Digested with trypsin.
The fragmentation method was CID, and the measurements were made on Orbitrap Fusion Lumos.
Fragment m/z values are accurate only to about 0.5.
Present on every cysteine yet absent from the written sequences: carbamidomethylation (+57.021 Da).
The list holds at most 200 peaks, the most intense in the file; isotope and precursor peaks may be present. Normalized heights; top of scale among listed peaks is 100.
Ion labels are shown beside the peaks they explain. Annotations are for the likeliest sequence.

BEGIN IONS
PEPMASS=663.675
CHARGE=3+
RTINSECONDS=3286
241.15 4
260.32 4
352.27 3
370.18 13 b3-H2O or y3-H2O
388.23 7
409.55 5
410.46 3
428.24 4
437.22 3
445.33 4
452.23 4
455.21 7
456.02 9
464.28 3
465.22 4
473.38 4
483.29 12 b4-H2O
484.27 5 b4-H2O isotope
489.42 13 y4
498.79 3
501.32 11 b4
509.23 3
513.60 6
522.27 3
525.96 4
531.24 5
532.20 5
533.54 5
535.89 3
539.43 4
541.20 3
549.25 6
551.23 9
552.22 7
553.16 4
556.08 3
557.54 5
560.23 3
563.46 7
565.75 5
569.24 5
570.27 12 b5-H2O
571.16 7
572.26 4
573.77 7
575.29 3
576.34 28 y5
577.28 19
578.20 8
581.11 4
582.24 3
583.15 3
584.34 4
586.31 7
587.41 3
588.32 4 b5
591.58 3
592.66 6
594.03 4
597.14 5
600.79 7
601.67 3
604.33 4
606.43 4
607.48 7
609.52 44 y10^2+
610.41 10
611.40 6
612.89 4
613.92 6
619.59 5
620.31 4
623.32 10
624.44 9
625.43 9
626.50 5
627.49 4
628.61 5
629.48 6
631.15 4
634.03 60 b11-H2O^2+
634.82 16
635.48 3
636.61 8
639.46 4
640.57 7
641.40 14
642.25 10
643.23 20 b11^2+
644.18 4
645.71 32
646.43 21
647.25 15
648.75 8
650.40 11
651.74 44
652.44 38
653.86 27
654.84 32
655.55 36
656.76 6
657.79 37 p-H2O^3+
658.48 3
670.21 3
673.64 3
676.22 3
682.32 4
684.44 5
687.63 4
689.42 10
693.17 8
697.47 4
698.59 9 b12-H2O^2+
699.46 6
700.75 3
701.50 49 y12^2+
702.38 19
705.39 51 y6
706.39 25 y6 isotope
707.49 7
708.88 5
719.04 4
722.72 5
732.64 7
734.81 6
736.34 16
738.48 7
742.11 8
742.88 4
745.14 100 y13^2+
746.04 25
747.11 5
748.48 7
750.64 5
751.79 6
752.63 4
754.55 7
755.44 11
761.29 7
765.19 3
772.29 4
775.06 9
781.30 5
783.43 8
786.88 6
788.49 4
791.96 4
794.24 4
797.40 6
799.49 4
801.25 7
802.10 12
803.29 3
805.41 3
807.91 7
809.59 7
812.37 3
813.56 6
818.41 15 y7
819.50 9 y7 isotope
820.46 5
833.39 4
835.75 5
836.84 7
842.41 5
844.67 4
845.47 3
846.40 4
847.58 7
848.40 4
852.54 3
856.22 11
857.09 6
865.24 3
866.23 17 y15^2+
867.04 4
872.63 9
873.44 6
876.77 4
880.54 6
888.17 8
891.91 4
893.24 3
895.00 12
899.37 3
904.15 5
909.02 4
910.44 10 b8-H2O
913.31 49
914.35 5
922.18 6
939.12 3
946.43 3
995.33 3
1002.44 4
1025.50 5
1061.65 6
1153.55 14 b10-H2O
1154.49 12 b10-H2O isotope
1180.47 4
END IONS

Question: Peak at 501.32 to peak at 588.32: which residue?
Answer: The observed gap, 87.00, agrees with the residue mass of serine (S), 87.03.

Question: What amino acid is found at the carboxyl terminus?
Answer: Residue: lysine (K).

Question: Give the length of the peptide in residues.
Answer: Length: 17 residues.

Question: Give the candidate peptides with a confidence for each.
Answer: EEELSALRDQLESTQIK [0.99]

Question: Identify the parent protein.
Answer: Huntingtin-interacting protein 1 (Hip1, Q8VD75), residues 580 to 596.

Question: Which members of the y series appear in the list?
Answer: y4, y5, y6, y7, y10, y12, y13 and y15.

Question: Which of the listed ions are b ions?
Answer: b4, b5 and b11.

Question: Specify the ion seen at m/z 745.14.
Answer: Identity of m/z 745.14: y13^2+ - the last 13 residues (SALRDQLESTQIK), charge 2+.